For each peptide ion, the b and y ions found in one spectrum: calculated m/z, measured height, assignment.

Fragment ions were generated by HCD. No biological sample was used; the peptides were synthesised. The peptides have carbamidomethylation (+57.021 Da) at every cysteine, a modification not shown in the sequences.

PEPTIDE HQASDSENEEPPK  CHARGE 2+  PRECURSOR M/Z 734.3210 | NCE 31
147.113 3 y1
244.166 17 y2
266.125 36 b2
337.162 6 b3
341.218 100 y3
378.151 1 b7^2
424.194 2 b4
435.173 1 b8^2
470.261 6 y4
499.694 2 b9^2
539.221 6 b5
564.215 1 b10^2
599.304 2 y5
612.742 1 b11^2
626.253 2 b6
665.792 2 y12^2
713.346 4 y6
755.295 5 b7
842.389 2 y7
869.338 4 b8
929.421 8 y8
998.381 10 b9
1044.448 3 y9
1127.424 35 b10
1131.480 11 y10
1202.517 35 y11
1224.476 1 b11
1330.576 7 y12

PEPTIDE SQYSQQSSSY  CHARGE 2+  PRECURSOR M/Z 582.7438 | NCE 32
182.081 89 y1
216.098 100 b2
269.113 75 y2
356.145 6 y3
379.161 32 b3
443.177 4 y4
466.193 12 b4
571.236 4 y5
594.252 16 b5
722.310 10 b6
809.342 4 b7

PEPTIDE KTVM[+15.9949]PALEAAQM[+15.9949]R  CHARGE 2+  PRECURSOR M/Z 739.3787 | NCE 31
175.119 13 y1
230.150 6 b2
329.218 5 b3
476.254 12 b4
501.755 13 y9^2
575.273 5 y10^2
592.287 13 y5
721.330 19 y6
834.414 13 y7
905.451 5 y8
1002.504 100 y9
1149.539 15 y10